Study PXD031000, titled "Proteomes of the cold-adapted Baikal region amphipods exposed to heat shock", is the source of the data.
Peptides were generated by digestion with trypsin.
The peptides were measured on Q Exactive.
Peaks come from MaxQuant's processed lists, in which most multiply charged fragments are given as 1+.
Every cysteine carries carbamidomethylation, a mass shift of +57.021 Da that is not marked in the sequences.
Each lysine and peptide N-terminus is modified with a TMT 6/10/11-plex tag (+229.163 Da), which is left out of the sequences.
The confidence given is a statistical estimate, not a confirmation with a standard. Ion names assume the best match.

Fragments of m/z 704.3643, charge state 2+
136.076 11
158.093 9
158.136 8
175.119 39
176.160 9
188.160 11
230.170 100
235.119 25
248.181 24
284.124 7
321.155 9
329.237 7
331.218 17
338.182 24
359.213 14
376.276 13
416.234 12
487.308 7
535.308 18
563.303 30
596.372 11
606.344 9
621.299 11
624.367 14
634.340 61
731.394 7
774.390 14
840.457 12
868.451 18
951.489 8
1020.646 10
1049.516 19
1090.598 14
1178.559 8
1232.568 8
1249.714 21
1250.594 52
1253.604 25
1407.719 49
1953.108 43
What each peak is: 175.12 y(1) | 338.18 y(2) | 774.39 y(6) | 1049.52 y(9) | 359.21 b(1) | 416.23 b(2) | 563.30 b(3) | 634.34 b(4) | 731.39 b(5) | 868.45 b(6) | 158.09 y(1)-NH3 | 321.16 y(2)-NH3 | 951.49 b(7)-H2O | 331.22 a(1) | 535.31 a(3) | 606.34 a(4) | 840.46 a(6) | 1407.72 precursor | 136.08 Y immonium | 230.17 tag ion
Peptide call: EGFAPHTTYR, confident, 99%
PTMs: only the fixed ones
Calculated monoisotopic mass: 1406.7146 Da
Error: -0.4 ppm
Share of listed intensity explained: 60%
Neutral mass: 1406.714 Da